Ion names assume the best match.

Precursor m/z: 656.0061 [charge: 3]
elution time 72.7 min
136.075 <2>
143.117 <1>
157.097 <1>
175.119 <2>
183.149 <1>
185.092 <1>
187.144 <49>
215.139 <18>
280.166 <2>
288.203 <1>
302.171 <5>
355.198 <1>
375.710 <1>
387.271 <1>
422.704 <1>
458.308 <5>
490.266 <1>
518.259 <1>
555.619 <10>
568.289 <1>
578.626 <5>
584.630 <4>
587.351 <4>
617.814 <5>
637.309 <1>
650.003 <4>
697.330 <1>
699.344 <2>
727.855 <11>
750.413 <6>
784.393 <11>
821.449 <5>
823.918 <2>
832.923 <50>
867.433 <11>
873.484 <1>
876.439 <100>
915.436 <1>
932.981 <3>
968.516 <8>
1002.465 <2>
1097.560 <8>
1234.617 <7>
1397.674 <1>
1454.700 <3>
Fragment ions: 175.119 (y1); 288.203 (y2); 387.271 (y3); 458.308 (y4); 587.351 (y5); 750.413 (y6); 375.710 (y6^2+); 821.449 (y7); 968.516 (y8); 1097.560 (y9); 1234.617 (y10); 617.814 (y10^2+); 1397.674 (y11); 699.344 (y11^2+); 1454.700 (y12); 727.855 (y12^2+); 784.393 (y13^2+); 832.923 (y14^2+); 555.619 (y14^3+); 876.439 (y15^2+); 584.630 (y15^3+); 932.981 (y16^2+); 215.139 (b2); 302.171 (b3); 823.918 (y14-H2O^2+); 867.433 (y15-H2O^2+); 187.144 (a2); 650.003 (parent-H2O^3+); 157.097 (internal SP-CO); 185.092 (internal SP); 355.198 (internal SPLG); 568.289 (internal PLGYH); 697.330 (internal PLGYHE); 136.075 (immonium Y)
Putative peptide: TLSPLGYHEFAYEAVLR
P(correct): 0.60
Alternative assignments: TISPLGYHEFAYEAVLR (prob. 0.35)
Mass alone cannot separate the I and L versions.

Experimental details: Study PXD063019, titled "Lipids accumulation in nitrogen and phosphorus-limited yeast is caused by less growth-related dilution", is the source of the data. The study covers Yarrowia lipolytica and Rhodotorula toruloides. The sample: strain: IFO0880; material: cells; method: label-free data-dependent acquisition, Orbitrap Fusion Lumos. Proteins were cut into peptides with trypsin. Fragmentation by HCD.